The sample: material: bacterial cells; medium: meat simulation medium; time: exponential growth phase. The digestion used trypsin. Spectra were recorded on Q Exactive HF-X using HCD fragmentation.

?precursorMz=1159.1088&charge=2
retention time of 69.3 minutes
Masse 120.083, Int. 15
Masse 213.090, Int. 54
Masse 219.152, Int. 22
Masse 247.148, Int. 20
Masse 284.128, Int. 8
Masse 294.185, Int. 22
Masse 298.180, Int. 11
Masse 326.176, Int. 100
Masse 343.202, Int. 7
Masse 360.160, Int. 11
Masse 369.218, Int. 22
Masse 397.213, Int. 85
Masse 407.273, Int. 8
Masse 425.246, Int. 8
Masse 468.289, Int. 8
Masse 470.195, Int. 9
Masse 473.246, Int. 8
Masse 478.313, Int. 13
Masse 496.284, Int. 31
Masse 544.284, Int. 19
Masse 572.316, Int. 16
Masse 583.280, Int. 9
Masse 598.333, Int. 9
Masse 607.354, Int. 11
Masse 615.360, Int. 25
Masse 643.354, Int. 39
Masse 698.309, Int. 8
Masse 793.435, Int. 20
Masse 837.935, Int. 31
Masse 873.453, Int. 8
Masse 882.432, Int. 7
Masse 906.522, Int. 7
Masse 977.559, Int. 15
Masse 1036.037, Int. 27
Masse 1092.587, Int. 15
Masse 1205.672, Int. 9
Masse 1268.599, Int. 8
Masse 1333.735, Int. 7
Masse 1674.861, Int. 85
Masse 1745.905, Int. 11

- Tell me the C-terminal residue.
  K, lysine.

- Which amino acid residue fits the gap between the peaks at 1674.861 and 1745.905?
  It works out to 71.044, which fits alanine (A) (residue mass 71.037).

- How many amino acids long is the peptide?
  20 amino acid residues.

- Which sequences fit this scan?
  VFPDLAPEDQIDALWEAIFK
Conf.: almost certain, 99%
Alternatives: n/a

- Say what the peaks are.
  * 294.185 = y2 +FK
* 407.273 = y3 +I
* 478.313 = y4 +A
* 607.354 = y5 +E
* 793.435 = y6 +W
* 906.522 = y7 +L
* 977.559 = y8 +A
* 1092.587 = y9 +D
* 1205.672 = y10 +I
* 1333.735 = y11 +Q
* 1674.861 = y14 +PED
* 837.935 = y14(2+)
* 1745.905 = y15 +A
* 873.453 = y15(2+)
* 1036.037 = y18(2+) +PDL
* 247.148 = b2 +VF
* 572.316 = b5 +PDL
* 643.354 = b6 +A
* 219.152 = a2
* 615.360 = a6
* 213.090 = int PD
* 326.176 = int PDL
* 360.160 = int FPD
* 397.213 = int PDLA
* 470.195 = int PEDQ
* 473.246 = int FPDL
* 583.280 = int PEDQI
* 698.309 = int PEDQID
* 120.083 = Imm-F